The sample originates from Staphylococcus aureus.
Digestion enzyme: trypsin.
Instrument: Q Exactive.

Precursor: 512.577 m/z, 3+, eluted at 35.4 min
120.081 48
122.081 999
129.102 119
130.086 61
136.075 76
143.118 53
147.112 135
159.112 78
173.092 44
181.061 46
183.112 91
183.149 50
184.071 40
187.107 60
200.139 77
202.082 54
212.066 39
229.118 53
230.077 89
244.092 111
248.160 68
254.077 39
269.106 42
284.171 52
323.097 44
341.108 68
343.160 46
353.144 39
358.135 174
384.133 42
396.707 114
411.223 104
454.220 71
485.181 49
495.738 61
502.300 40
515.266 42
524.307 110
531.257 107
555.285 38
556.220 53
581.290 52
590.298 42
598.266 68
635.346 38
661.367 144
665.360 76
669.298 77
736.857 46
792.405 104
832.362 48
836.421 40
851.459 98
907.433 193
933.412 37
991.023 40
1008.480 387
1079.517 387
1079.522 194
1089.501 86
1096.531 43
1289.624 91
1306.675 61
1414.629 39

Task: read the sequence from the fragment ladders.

The precursor appears at m/z 512.577 with charge 3+; its neutral mass is 1534.709 Da.

y series | from C-terminus | start H2O + H+ (19.018):
y1 147.112: +128.094 = K
y2 248.160: +101.048 = T
y3 411.223: +163.063 = Y
y4 524.307: +113.084 = L/I
y5 661.367: +137.060 = H
y6 792.405: +131.038 = M
y7 907.433: +115.028 = D
y8 1008.480: +101.047 = T
y9 1079.517: +71.037 = A
Difference between MH+ and the last y ion: 456.20 = residues not identified by this step

b ladder from the N-terminus, baseline proton = 1.007:
b2 230.077: +229.070 = perhaps D + N (order unknown)
b3 358.135: +128.058 = Q

Given the precursor mass, the b ion at 358.135 and the y ion at 1079.517 break bonds that are 99.07 apart: V

These steps get as far as {229.070}QVATDMHLYTK, leaving the gaps open. L is written for L/I.

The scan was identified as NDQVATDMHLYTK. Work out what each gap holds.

229.070 = ND (calculated 229.070)
The whole peptide comes to 1534.709 Da, against 1534.709 measured.

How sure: 99%
Labelled peaks: 147.11 is y1, 248.16 is y2, 411.22 is y3, 524.31 is y4, 661.37 is y5, 792.41 is y6, 396.71 is y6^2, 907.43 is y7, 454.22 is y7^2, 1008.48 is y8, 1079.52 is y9, 230.08 is b2, 358.14 is b3, 129.10 is y1-18, 130.09 is y1-17, 495.74 is y8-18^2, 531.26 is y9-18^2, 1289.62 is y11-17, 212.07 is b2-18, 341.11 is b3-17, 202.08 is a2, 173.09 is int(AT), 244.09 is int(DQ), 269.11 is int(MH), 343.16 is int(DQV), 384.13 is int(DMH), 485.18 is int(TDMH), 136.08 is Y immonium